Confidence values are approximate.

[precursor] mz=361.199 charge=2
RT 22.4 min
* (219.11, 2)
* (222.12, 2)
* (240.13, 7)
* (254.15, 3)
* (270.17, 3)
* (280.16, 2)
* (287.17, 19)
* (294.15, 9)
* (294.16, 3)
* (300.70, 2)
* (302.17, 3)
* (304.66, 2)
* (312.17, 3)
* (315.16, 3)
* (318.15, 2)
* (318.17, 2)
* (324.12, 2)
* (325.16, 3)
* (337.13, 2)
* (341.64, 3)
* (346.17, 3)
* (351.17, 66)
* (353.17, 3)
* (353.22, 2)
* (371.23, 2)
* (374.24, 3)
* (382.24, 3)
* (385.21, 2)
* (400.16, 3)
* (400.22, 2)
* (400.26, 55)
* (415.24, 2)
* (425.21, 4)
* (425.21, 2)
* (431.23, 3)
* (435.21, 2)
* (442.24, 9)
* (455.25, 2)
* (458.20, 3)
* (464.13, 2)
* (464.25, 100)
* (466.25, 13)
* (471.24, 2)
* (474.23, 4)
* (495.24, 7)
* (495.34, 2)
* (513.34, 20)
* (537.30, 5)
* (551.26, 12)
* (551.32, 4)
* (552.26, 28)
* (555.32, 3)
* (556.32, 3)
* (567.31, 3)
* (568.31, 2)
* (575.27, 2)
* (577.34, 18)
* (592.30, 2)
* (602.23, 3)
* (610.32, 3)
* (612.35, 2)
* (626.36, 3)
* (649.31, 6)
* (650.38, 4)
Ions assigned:
m/z 464.25: y4
m/z 351.17: y3
m/z 400.26: y4-CH4SO
m/z 513.34: y5-CH4SO
m/z 287.17: y3-CH4SO
m/z 577.34: y5
m/z 294.15: y2
m/z 240.13: b3-H2O
m/z 431.23: internal-IIGM(+15.99)
m/z 318.15: internal-IGM(+15.99)
m/z 371.23: b4
m/z 353.22: b4-H2O
Putative peptide: GSIIGM(+15.99)K
P(correct): 0.95
Chemical formula: C30H56N8O10S
Monoisotopic mass: 720.3840 Da
Share of listed intensity explained: 60%
Neutral mass: 720.383 Da

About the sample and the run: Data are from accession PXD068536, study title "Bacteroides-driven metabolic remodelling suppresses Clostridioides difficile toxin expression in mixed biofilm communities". Species of origin: Phocaeicola dorei CL02T00C15. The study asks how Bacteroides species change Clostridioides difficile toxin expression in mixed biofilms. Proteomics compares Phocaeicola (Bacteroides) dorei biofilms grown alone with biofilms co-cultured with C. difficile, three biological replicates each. The sample: strain: CL02T00C15; medium: SAB+ broth. The sample was digested using trypsin. The instrument was timsTOF Pro.